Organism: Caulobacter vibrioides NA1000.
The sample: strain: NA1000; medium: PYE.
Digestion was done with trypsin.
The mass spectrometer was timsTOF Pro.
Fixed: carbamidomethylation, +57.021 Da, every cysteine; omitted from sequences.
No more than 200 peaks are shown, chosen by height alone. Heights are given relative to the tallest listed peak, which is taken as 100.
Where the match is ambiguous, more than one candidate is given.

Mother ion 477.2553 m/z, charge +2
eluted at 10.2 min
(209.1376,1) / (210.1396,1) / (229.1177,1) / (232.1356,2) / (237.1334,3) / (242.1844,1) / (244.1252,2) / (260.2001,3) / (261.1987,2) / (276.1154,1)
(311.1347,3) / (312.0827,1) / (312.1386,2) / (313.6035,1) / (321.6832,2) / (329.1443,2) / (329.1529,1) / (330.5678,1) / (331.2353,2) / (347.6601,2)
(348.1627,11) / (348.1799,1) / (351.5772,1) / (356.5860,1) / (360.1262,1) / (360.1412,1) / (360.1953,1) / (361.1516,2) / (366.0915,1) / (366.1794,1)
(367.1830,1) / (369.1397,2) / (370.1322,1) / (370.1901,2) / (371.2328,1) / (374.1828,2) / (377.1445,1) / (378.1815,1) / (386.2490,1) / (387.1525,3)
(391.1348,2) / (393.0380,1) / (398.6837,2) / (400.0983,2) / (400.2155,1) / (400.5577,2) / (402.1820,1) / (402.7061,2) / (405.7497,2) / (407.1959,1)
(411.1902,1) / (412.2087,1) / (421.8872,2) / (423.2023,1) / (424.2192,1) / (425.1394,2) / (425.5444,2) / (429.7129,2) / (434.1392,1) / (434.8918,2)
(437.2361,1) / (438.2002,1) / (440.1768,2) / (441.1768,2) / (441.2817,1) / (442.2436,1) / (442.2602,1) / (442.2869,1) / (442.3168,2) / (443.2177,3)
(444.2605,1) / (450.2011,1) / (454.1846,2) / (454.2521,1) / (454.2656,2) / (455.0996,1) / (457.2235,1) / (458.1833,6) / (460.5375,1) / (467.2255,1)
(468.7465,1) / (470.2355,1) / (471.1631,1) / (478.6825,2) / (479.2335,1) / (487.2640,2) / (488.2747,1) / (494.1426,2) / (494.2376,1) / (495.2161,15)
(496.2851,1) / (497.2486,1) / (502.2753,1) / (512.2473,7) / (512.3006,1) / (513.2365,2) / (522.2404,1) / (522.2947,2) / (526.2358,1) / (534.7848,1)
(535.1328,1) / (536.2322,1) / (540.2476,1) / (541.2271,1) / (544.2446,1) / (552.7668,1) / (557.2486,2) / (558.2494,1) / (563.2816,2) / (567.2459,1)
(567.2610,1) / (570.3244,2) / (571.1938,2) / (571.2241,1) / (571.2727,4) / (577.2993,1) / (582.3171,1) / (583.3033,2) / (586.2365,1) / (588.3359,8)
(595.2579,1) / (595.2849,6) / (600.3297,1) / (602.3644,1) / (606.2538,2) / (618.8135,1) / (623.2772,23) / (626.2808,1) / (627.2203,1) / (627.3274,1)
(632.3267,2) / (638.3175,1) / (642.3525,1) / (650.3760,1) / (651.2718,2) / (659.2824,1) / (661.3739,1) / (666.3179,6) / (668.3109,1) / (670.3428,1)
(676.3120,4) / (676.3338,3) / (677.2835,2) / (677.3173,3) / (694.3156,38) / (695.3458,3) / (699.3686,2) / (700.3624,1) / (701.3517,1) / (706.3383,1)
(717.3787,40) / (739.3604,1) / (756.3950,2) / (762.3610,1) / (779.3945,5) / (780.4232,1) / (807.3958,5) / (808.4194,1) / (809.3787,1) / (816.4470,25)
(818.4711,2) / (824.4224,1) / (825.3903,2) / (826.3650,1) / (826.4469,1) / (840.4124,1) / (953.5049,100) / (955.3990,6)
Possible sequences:
1. HVEEQALK - very strong
Modified residues: none
Elemental formula: C41H68N12O14
Monoisotopic mass: 952.4978 Da
Precursor mass error: -1.8 ppm
Species: Caulobacter vibrioides
Measured neutral mass: 952.496 Da
Annotation: 953.5049: precursor, 717.3787: y6, 694.3156: b6, 816.4470: y7, 623.2772: b5, 495.2161: b4, 348.1627: b3-H2O, 588.3359: y5, 595.2849: a5, 666.3179: a6, 807.3958: b7, 676.3120: b6-H2O, 237.1334: b2, 387.1525: int EEQ, 677.3173: b6-H2O isotope, 311.1347: int EQA-H2O, 260.2001: y2, 369.1397: int EEQ-H2O, 331.2353: y3, 677.2835: b6-NH3, 606.2538: b5-NH3, 570.3244: y5-H2O, 329.1443: int EQA, 347.6601: b6++, 699.3686: y6-H2O, 209.1376: a2, 442.2602: y4-NH3, 242.1844: y2-H2O, 400.2155: y7-NH3++, 700.3624: y6-NH3, 441.2817: y4-H2O, 468.7465: precursor-NH3++, 366.1794: b3, 229.1177: int VE, 467.2255: a4